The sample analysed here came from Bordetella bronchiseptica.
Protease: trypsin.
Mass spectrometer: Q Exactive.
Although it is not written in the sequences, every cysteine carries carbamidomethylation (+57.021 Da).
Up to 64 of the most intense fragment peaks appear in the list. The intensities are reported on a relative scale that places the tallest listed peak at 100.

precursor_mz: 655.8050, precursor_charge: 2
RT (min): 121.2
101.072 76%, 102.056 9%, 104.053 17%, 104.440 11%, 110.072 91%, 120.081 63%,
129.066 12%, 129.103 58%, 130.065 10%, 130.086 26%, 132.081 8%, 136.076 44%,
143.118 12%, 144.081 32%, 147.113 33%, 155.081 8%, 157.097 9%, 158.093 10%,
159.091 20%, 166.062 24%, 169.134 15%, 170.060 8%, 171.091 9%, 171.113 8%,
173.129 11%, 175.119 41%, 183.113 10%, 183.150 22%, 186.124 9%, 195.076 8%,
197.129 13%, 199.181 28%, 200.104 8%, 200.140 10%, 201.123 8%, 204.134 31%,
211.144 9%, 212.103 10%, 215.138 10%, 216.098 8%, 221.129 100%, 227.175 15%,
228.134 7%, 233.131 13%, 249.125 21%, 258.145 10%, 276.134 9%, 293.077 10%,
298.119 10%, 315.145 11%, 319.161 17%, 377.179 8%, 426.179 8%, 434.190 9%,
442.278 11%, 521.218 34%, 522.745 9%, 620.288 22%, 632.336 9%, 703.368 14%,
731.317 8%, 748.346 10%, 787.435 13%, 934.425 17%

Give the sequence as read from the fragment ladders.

The 2+ precursor ion, m/z 655.8050, has neutral mass 1309.595 Da.

y-ion ladder, read starting at the C-terminus, from H2O plus a proton (19.018):
y1 147.113: +128.095 = K
y2 204.134: +57.021 = G
y3 319.161: +115.027 = D
y4 434.190: +115.029 = D
y5 521.218: +87.028 = S
y6 620.288: +99.070 = V
y7 748.346: +128.058 = Q
y8 934.425: +186.079 = W
The last y ion falls 376.18 short of MH+, which corresponds to an unread stretch

Take a proton (1.007) as the start and read the b series from the N-terminus:
b2 249.125: +248.118 = a gap, perhaps F + T
b3 377.179: +128.054 = Q

Combined: <gap 248.118>QWQVSDDGK. These steps give only the mass of each gap.

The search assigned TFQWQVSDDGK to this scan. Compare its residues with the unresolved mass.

248.118: TF, 248.116 by calculation
Total: 1309.594 Da calculated, 1309.595 Da from the precursor.

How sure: very high
Annotation: 147.113 is y1 | 204.134 is y2 | 319.161 is y3 | 434.190 is y4 | 521.218 is y5 | 620.288 is y6 | 748.346 is y7 | 934.425 is y8 | 249.125 is b2 | 377.179 is b3 | 129.103 is y1-H2O | 130.086 is y1-NH3 | 186.124 is y2-H2O | 731.317 is y7-NH3 | 522.745 is y9-H2O²⁺ | 221.129 is a2 | 101.072 is imm(Q) | 120.081 is imm(F) | 159.091 is imm(W)